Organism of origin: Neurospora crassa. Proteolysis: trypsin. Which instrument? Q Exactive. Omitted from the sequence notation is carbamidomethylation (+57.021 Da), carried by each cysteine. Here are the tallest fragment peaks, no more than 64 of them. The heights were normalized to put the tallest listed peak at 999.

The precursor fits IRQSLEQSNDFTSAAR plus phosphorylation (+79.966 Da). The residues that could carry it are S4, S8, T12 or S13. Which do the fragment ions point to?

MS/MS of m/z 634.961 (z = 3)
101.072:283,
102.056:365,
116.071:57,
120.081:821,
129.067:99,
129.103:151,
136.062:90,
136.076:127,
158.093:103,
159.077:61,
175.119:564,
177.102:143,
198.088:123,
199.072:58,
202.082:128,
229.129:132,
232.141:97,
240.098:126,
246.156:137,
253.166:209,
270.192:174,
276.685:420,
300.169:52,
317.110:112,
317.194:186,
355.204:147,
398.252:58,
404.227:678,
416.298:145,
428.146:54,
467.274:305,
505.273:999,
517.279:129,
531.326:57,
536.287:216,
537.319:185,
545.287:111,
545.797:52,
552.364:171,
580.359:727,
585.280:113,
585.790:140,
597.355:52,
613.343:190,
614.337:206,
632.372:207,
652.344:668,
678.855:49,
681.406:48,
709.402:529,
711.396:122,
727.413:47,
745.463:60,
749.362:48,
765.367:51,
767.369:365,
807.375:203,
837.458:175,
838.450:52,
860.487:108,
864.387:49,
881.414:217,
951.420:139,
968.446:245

The modified residue is S4: IRQS(+79.97)LEQSNDFTSAAR. Localization to S4 is in line with b6 at 807.375 and y9 at 968.446; localization to S8 is not. Localization to S4 is in line with y5 at 505.273, y6 at 652.344 and y7 at 767.369; localization to T12 is not. y4 at 404.227, y5 at 505.273 and y6 at 652.344 can be explained by S4 but not by S13.

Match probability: 0.99
Assigned peaks:
- 175.119: y1 +R
- 246.156: y2 +A
- 317.194: y3 +A
- 404.227: y4 +S
- 505.273: y5 +T
- 652.344: y6 +F
- 767.369: y7 +D
- 881.414: y8 +N
- 968.446: y9 +S
- 270.192: b2 +IR
- 398.252: b3 +Q
- 807.375: b6 +S(+79.97)LE
- 158.093: y1-17
- 229.129: y2-17
- 300.169: y3-17
- 749.362: y7-18
- 864.387: y8-17
- 951.420: y9-17
- 253.166: b2-17
- 467.274: b4-98
- 580.359: b5-98
- 709.402: b6-98
- 355.204: b6-98^2+
- 837.458: b7-98
- 159.077: int(SA)
- 202.082: int(SN)
- 317.110: int(SND)
- 101.072: immonium Q
- 102.056: immonium E
- 120.081: immonium F